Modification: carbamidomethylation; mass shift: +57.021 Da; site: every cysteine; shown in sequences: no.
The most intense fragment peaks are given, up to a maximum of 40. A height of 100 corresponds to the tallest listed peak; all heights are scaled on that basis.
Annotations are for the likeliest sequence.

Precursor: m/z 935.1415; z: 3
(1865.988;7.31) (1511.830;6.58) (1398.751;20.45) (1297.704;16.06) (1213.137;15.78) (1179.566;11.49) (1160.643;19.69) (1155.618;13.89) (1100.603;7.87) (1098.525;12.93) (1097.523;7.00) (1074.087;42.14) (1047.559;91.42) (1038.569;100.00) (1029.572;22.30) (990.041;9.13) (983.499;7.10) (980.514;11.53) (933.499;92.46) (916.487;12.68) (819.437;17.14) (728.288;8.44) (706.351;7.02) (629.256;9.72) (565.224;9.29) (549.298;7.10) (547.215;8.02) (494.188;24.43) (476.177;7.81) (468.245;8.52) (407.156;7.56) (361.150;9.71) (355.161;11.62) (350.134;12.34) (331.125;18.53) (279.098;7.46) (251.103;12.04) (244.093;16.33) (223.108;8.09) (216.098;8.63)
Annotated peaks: 1047.559 (y9); 1160.643 (y10); 1297.704 (y11); 1398.751 (y12); 1511.830 (y13); 1865.988 (y16); 933.499 (y16^2); 990.041 (y17^2); 1038.569 (y18^2); 1074.087 (y19^2); 1155.618 (y20^2); 1213.137 (y21^2); 251.103 (b2); 494.188 (b4); 728.288 (b6); 1179.566 (b20^2); 361.150 (b3-18); 476.177 (b4-18); 223.108 (a2); 216.098 (internal SQ); 244.093 (internal QD); 279.098 (internal DY); 331.125 (internal SQD); 350.134 (internal DYA); 355.161 (internal PQE); 407.156 (internal QDY); 468.245 (internal LPQE); 706.351 (internal PQEITH)
Match: YSQDYAPLPQEITHLPYNNLSAIR
P(correct): 99%
Molecular formula: C127H191N33O39
Precursor error: +1.8 ppm
Backbone bonds with an ion: 13 of 23
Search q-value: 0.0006
Protein match: Succinylornithine transaminase (astC, Q7N2G7)
Precursor neutral mass: 2802.403 Da

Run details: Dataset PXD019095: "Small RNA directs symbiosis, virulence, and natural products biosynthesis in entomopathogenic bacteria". Taxonomy: Photorhabdus laumondii. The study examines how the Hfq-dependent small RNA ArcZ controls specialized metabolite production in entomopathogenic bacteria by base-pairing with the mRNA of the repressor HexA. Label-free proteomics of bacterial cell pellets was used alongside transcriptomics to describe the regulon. Proteolytic enzyme: trypsin. The instrument was Q Exactive.